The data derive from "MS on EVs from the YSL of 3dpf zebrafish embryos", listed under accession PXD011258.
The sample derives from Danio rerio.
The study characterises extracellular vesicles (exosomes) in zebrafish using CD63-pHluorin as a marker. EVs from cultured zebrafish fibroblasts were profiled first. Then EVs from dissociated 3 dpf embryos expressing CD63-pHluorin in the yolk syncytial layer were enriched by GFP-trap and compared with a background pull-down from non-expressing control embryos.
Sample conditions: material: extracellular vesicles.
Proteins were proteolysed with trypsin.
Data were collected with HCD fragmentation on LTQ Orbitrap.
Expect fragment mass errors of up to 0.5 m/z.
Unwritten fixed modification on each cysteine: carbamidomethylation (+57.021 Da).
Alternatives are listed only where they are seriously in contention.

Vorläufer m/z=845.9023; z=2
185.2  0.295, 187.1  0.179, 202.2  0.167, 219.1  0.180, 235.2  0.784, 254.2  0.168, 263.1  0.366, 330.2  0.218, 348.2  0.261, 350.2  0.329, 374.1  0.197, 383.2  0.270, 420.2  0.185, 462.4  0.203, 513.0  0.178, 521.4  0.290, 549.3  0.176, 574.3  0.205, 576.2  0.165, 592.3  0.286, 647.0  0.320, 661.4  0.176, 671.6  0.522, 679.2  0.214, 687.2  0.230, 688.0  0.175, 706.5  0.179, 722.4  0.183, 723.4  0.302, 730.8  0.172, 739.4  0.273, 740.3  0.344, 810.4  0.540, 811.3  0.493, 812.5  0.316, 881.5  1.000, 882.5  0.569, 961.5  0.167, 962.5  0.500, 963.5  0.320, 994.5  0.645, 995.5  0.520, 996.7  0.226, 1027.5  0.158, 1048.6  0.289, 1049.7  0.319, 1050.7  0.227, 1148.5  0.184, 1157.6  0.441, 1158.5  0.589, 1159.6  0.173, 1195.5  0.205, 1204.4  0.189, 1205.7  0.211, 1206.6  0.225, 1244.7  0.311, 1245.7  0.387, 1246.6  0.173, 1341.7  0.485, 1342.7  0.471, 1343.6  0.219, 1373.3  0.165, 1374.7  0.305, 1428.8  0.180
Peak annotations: 881.5 is y9; 235.2 is a2; 994.5 is y10; 882.5 is y9 iso1; 810.4 is y8 or b7; 671.6 is y13++; 995.5 is y10 iso1; 1341.7 is y13; 1342.7 is y13 iso1; 1157.6 is y11; 263.1 is b2; 350.2 is b3; 1244.7 is y12; 521.4 is y5; 592.3 is y6; 739.4 is y7; 679.2 is b6-H2O; 574.3 is y6-H2O; 420.2 is y4; 722.4 is y7-NH3; 1428.8 is y14
Proposed sequence: DFSPSYLAAFATSGEK (confidence 0.99)
Modified residues: none | Formula: C77H111N17O26 | Error: +0.8 ppm | Matched intensity: 45% | Bond coverage: 10 of 15 | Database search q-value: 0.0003 | Taxon: Danio rerio | Precursor neutral mass: 1689.790 Da | Stretches of unproven order: D1-F2, S13-K16